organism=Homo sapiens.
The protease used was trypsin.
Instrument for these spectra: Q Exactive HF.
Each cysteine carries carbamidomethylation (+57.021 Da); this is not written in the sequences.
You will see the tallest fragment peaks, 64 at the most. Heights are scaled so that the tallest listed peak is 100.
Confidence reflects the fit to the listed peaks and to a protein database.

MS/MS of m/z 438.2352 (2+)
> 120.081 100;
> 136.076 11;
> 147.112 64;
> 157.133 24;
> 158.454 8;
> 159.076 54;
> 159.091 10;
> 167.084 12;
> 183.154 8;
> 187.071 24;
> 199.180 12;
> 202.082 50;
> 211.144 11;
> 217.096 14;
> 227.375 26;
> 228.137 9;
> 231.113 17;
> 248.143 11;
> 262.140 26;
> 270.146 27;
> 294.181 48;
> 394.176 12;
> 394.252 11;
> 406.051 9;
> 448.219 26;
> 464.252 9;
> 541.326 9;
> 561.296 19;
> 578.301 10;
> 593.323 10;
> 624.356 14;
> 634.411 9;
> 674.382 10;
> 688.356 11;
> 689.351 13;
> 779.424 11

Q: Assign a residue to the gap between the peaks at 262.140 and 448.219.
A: The gap comes to 186.079. The residue that fits is tryptophan (W), residue mass 186.079.

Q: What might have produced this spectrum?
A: SNILWDK
Probability correct: 99%

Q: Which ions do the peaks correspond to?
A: y1 = 147.112, y2 = 262.140, y3 = 448.219, y4 = 561.296, y5 = 674.382, b2 = 202.082, imm(W) = 159.091